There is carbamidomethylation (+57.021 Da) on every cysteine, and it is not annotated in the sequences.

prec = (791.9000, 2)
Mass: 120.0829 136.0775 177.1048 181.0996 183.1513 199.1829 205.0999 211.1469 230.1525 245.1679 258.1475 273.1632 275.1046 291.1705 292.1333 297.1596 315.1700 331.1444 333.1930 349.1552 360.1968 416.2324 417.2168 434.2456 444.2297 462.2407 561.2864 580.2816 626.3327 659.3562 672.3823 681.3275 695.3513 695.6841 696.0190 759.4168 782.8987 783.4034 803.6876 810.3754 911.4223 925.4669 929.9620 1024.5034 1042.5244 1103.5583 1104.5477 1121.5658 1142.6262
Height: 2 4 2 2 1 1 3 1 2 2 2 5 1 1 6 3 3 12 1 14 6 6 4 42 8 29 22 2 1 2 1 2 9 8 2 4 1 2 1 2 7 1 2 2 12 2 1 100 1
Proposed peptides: {"GFSGIPITETGTMGSK": "very strong, 99%"}
Modified residues: none | Elemental formula: C68H111N17O24S | Explained intensity: 81% | Bonds covered: 10 of 15 | Protein match: Inosine-5'-monophosphate dehydrogenase 1 (IMPDH1, P20839) | Protein positions: 138-153 | Protein's organism: Homo sapiens
Assignments: 291.1705 -> y3 | 580.2816 -> y6 | 681.3275 -> y7 | 810.3754 -> y8 | 911.4223 -> y9 | 1024.5034 -> y10 | 1121.5658 -> y11 | 561.2864 -> y11++ | 205.0999 -> b2 | 292.1333 -> b3 | 349.1552 -> b4 | 462.2407 -> b5 | 672.3823 -> b7 | 273.1632 -> y3-H2O | 1103.5583 -> y11-H2O | 1104.5477 -> y11-NH3 | 331.1444 -> b4-H2O | 444.2297 -> b5-H2O | 1042.5244 -> b11-H2O | 177.1048 -> a2 | 434.2456 -> a5 | 782.8987 -> p-H2O++ | 183.1513 -> int IP-CO | 211.1469 -> int IP | 258.1475 -> int SGI | 120.0829 -> imm F | 783.4034 -> p-H2O++ isotope

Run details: Material from Homo sapiens was analysed. Peptide fragmentation: HCD.